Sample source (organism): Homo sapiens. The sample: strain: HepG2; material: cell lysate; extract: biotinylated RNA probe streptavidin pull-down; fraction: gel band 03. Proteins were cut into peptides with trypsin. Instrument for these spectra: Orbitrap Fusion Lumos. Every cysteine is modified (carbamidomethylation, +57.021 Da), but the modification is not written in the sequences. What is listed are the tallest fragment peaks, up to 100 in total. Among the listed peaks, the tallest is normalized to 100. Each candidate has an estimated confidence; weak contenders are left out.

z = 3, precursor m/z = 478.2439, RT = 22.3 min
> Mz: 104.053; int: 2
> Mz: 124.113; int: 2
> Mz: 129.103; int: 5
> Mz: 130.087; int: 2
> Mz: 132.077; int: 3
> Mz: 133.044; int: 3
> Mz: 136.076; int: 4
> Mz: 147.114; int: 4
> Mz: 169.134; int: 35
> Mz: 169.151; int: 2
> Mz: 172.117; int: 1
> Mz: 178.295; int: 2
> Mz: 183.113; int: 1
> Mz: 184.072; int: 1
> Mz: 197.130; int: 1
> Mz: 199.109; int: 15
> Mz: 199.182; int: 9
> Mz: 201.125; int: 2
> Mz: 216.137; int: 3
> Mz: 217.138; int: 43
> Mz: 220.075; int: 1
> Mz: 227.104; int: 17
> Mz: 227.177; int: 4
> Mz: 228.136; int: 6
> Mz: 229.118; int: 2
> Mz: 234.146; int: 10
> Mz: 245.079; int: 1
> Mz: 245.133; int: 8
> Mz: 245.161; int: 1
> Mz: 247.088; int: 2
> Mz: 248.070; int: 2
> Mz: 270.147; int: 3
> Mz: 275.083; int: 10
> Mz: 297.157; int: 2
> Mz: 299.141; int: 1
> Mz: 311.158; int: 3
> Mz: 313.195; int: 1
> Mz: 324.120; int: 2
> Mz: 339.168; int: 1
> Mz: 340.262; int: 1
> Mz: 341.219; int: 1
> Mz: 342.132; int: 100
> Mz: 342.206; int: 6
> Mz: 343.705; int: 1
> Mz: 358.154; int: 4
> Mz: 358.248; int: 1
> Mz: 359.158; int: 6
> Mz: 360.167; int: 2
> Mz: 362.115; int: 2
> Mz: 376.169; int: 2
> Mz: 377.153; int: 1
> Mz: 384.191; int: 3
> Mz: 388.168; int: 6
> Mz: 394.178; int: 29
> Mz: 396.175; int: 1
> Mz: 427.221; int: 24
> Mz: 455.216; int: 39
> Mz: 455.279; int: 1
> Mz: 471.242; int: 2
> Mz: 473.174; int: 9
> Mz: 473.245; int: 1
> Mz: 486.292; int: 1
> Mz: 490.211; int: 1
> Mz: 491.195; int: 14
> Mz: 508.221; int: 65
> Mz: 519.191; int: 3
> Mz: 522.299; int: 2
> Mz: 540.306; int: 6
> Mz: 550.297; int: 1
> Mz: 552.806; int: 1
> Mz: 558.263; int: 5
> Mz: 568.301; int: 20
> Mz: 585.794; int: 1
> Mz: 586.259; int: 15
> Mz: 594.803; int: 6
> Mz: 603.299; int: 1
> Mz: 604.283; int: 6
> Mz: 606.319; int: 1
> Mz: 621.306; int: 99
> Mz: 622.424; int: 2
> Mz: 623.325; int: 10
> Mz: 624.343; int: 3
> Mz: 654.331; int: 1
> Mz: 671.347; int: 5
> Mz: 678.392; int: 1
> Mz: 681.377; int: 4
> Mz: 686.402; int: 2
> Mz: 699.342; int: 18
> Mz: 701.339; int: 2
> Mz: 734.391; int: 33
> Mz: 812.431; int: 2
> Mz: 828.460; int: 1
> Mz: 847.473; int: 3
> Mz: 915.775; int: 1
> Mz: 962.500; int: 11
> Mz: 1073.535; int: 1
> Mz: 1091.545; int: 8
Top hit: IMPEDIIINCSK, 99%
Modified residues: only the fixed ones; Calculated monoisotopic mass: 1431.7102 Da; Matched intensity: 82%; Bonds covered: 10 of 11; Protein: DNA topoisomerase 1 (TOP1, P11387); Taxon: Homo sapiens; Order not shown by the fragments: I1-M2
Matched peaks: 147.114 is y1 +K, 234.146 is y2 +S, 394.178 is y3 +C, 508.221 is y4 +N, 621.306 is y5 +I, 311.158 is y5 2+, 734.391 is y6 +I, 847.473 is y7 +I, 962.500 is y8 +D, 1091.545 is y9 +E, 594.803 is y10 2+ +P, 245.133 is b2 +IM, 586.259 is b5 +PED, 699.342 is b6 +I, 812.431 is b7 +I, 129.103 is y1-H2O, 130.087 is y1-NH3, 216.137 is y2-H2O, 376.169 is y3-H2O, 377.153 is y3-NH3, 490.211 is y4-H2O, 491.195 is y4-NH3, 603.299 is y5-H2O, 604.283 is y5-NH3, 473.245 is y8-NH3 2+, 1073.535 is y9-H2O, 585.794 is y10-H2O 2+, 217.138 is a2, 558.263 is a5, 671.347 is a6, 199.109 is int PE-CO, 199.182 is int II-CO, 201.125 is int DI-CO, 220.075 is int CS-CO, 227.104 is int PE, 227.177 is int II, 228.136 is int IN, 229.118 is int DI, 245.079 is int ED, 247.088 is int NC-CO, 248.070 is int CS, 275.083 is int NC, 324.120 is int PED-H2O, 340.262 is int III, 341.219 is int IIN, 342.132 is int PED, 342.206 is int DII, 362.115 is int NCS, 388.168 is int INC, 455.216 is int PEDI, 473.174 is int MPED, 568.301 is int PEDII, 104.053 is imm M, 133.044 is imm C(cam)